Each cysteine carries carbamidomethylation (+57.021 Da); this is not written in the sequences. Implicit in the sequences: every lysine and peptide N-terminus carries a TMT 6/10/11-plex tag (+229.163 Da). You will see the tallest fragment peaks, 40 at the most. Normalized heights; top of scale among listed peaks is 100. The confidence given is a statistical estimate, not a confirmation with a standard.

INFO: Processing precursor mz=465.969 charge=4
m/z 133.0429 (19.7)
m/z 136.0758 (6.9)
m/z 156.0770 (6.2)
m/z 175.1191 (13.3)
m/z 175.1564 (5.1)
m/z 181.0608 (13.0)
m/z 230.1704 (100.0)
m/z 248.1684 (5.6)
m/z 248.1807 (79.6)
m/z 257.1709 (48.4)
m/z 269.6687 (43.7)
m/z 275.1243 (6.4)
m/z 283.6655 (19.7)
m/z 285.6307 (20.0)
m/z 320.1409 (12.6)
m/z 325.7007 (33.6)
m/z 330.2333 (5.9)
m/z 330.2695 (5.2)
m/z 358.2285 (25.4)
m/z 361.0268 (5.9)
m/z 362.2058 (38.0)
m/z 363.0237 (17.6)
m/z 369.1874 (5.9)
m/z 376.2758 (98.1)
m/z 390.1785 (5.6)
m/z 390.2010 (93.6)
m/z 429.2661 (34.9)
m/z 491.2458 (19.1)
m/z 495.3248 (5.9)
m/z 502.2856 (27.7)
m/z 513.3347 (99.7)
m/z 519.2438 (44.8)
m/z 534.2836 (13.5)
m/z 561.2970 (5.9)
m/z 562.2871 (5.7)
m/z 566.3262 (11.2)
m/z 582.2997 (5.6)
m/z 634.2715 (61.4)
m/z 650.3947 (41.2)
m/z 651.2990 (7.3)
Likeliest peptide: CEDCGM(+15.99)NVHHK (confidence 0.99)
Calculated mass: 1859.8483 Da
Backbone bonds with an ion: 7 of 10
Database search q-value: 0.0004
Stretches of unproven order: G5-V8
Ion assignments: 230.1704 -> intact tag, 513.3347 -> y2, 376.2758 -> y1, 390.2010 -> b1, 634.2715 -> b3, 257.1709 -> y2^2, 519.2438 -> b2, 650.3947 -> y3, 362.2058 -> a1, 325.7007 -> y3^2, 502.2856 -> y7-CH4SO^2, 133.0429 -> imm(C(cam)), 491.2458 -> a2, 534.2836 -> y7^2, 275.1243 -> int(HH), 495.3248 -> y2-H2O

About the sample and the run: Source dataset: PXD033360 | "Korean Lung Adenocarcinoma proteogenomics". Species of origin: Homo sapiens. Sample details: material: lung tissue; clinical group: never-smoker lung adenocarcinoma without EGFR or ALK alteration; extract: tryptic peptides, high-pH reversed-phase fraction, global proteome; fraction: 18. Peptides were generated by digestion with trypsin. Instrument = Q Exactive; fragmentation = HCD.